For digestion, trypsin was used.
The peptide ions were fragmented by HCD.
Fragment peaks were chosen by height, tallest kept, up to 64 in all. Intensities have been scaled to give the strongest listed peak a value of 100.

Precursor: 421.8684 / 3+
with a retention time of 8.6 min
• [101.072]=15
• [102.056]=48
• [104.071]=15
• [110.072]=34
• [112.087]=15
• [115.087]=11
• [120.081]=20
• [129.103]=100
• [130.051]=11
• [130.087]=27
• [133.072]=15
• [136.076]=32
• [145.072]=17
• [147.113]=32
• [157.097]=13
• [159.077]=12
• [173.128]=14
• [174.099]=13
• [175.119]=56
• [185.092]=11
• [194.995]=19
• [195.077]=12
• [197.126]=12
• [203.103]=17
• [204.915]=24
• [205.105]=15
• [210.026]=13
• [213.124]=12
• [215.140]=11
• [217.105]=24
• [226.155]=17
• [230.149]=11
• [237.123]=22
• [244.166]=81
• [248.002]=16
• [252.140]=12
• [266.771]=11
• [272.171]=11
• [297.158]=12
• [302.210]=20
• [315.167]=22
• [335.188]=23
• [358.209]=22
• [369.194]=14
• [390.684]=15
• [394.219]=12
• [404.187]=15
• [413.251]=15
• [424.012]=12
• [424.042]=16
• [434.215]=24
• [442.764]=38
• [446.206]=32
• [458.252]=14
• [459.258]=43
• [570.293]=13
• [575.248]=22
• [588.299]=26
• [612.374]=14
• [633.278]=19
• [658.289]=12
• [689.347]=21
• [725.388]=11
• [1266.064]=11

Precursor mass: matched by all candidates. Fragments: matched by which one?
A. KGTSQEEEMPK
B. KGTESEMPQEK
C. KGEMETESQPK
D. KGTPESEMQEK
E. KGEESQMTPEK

C (KGEMETESQPK).

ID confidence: secure, 99%
Peak assignments: 147.113 y1, 244.166 y2, 459.258 y4, 588.299 y5, 689.347 y6, 315.167 b3, 446.206 b4, 575.248 b5, 129.103 y1-H2O, 130.087 y1-NH3, 226.155 y2-H2O, 570.293 y5-H2O, 297.158 b3-H2O, 658.289 b6-H2O, 101.072 imm. Q, 102.056 imm. E